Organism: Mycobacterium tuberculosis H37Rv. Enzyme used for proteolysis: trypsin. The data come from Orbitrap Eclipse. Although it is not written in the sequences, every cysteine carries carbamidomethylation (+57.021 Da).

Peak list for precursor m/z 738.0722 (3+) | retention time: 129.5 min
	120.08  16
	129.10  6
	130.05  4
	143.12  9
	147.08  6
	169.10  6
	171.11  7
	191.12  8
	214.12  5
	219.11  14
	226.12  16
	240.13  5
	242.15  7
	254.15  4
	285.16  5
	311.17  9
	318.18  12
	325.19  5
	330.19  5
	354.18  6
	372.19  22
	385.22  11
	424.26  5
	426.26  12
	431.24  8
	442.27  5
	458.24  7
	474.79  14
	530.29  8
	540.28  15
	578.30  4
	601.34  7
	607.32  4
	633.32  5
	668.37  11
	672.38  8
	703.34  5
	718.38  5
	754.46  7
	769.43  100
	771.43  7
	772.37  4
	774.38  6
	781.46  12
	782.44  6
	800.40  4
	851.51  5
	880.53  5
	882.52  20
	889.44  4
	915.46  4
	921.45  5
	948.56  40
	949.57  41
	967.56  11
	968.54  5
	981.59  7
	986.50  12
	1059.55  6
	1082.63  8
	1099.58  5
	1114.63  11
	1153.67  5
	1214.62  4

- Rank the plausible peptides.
  AVASIFEAAQAATVLPAAVAANR (confidence 99%)

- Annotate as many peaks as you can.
  431.24 y4; 601.34 y6; 672.38 y7; 769.43 y8; 385.22 y8 2+; 882.52 y9; 981.59 y10; 1082.63 y11; 1153.67 y12; 171.11 b2; 242.15 b3; 442.27 b5; 718.38 b7; 1059.55 b11; 668.37 y14-NH3 2+; 311.17 b4-H2O; 424.26 b5-H2O; 1214.62 b13-NH3; 143.12 a2; 240.13 int PAA; 120.08 imm F
Further peaks fit a co-eluting peptide: FAVLSDPQGAIFSVLKPAPQQ (3+), giving 147.08 y1; 219.11 b2; 318.18 b3; 372.19 y3; 540.28 y5; 781.46 y7; 880.53 y8; 915.46 b9; 967.56 y9; 986.50 b10; 1099.58 b11; 1114.63 y10